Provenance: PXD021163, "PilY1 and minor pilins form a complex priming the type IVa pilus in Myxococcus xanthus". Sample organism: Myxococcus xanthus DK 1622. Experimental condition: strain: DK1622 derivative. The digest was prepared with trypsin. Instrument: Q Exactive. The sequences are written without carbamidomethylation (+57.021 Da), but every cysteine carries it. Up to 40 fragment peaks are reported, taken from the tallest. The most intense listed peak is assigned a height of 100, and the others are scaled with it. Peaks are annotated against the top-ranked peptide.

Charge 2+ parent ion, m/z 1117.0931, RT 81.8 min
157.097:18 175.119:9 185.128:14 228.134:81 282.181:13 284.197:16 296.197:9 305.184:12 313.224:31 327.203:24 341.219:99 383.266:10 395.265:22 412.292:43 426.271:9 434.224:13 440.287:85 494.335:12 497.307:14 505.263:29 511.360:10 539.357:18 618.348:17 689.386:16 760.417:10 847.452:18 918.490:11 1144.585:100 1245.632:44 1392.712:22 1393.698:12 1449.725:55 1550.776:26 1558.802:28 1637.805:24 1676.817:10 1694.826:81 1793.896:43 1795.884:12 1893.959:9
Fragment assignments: [(157.097, "b2+"), (185.128, "int AL"), (228.134, "b3+"), (284.197, "int VAL"), (305.184, "y3+"), (313.224, "a4+"), (327.203, "int AALA"), (341.219, "b4+"), (383.266, "int VALV"), (412.292, "a5+"), (434.224, "y4+"), (440.287, "b5+"), (505.263, "y5+"), (511.360, "a6+"), (539.357, "b6+"), (618.348, "y6+"), (689.386, "y7+"), (760.417, "y8+"), (847.452, "y9+"), (918.490, "y10+"), (1144.585, "y12+"), (1245.632, "y13+"), (1392.712, "y14+"), (1449.725, "y15+"), (1550.776, "y16+"), (1637.805, "y17+"), (1676.817, "y18-H2O+"), (1694.826, "y18+"), (1793.896, "y19+")]
Likeliest peptide: GVALVVGSTGFTPEASAALAESAK
How sure: very strong, 99%
Explained intensity: 87%
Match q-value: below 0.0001
Protein: 4-hydroxy-tetrahydrodipicolinate reductase (dapB, Q1CZV9)
Organism: Myxococcus xanthus
Measured neutral mass: 2232.172 Da